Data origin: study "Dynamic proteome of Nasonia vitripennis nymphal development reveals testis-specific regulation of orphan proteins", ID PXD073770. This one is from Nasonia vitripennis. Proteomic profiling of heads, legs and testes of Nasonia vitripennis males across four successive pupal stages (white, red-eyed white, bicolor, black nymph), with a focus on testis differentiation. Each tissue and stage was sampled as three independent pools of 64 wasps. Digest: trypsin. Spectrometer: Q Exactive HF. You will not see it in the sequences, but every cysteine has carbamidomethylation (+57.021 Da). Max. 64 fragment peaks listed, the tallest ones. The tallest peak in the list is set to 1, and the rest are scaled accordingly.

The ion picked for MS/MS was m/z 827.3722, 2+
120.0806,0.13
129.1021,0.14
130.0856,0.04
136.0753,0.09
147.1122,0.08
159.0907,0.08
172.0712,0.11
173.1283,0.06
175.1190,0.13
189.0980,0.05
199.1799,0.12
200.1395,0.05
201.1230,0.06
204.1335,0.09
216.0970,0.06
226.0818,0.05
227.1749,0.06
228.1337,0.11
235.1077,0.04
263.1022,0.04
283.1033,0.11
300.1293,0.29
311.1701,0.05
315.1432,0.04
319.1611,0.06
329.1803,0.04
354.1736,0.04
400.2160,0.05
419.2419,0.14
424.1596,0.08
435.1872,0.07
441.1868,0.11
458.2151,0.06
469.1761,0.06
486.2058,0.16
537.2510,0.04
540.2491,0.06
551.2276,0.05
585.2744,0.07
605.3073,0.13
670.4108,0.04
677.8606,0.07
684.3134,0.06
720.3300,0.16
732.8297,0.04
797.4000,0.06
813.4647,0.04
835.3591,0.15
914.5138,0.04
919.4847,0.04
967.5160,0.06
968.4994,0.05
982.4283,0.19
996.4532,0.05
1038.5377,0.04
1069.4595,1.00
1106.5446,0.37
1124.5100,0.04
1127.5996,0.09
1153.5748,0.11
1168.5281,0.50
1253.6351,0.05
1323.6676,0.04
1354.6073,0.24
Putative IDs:
1) GNQWVSFDDADMIR, probability 0.99
Explained intensity: 56%; Neutral mass: 1652.730 Da; Order not fixed by the main ion series: G1-N2, A10-D11, M12-I13
What each peak is: 1069.4595 = y9, 1168.5281 = y10, 300.1293 = b3, 1354.6073 = y11, 982.4283 = y8, 720.3300 = y6, 486.2058 = b4, 835.3591 = y7, 419.2419 = y3, 175.1190 = y1, 120.0806 = imm F, 605.3073 = y5, 172.0712 = b2, 283.1033 = b3-NH3, 159.0907 = imm W, 585.2744 = b5, 458.2151 = a4, 235.1077 = SF internal, 263.1022 = FD internal, 732.8297 = y12-H2O^2, 315.1432 = QW internal